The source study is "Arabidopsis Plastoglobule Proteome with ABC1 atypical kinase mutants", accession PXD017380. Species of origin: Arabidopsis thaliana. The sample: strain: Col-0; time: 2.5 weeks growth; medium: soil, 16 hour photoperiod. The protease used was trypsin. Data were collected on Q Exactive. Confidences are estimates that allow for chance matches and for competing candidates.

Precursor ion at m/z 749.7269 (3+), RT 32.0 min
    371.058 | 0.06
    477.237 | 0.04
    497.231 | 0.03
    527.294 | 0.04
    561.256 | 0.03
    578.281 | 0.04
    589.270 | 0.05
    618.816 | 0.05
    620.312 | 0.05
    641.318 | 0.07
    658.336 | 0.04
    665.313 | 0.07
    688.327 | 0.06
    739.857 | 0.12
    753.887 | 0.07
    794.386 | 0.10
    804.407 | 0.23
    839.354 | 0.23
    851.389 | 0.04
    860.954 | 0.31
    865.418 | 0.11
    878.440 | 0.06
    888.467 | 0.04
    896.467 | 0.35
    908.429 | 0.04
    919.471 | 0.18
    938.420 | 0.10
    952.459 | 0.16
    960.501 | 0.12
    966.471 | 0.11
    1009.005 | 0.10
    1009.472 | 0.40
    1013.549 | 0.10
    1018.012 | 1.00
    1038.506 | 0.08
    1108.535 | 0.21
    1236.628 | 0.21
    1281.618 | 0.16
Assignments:
m/z 477.237: y4
m/z 578.281: y5
m/z 665.313: y6
m/z 839.354: y7
m/z 938.420: y8
m/z 1009.472: y9
m/z 1108.535: y10
m/z 1236.628: y11
m/z 618.816: y11²⁺
m/z 753.887: y14²⁺
m/z 804.407: y15²⁺
m/z 860.954: y16²⁺
m/z 896.467: y17²⁺
m/z 960.501: y18²⁺
m/z 1018.012: y19²⁺
m/z 561.256: y5-NH3
m/z 1009.005: y19-H2O²⁺
Candidate: LVDQALTNGVKVAVC[+71.0371]STSNEK [very likely, 90%]
Modified residues: propionamide on C15
Precursor error: +0.5 ppm
Share of listed intensity explained: 68%
Order taken from the database: L1-V2, N8-V10, S18-K21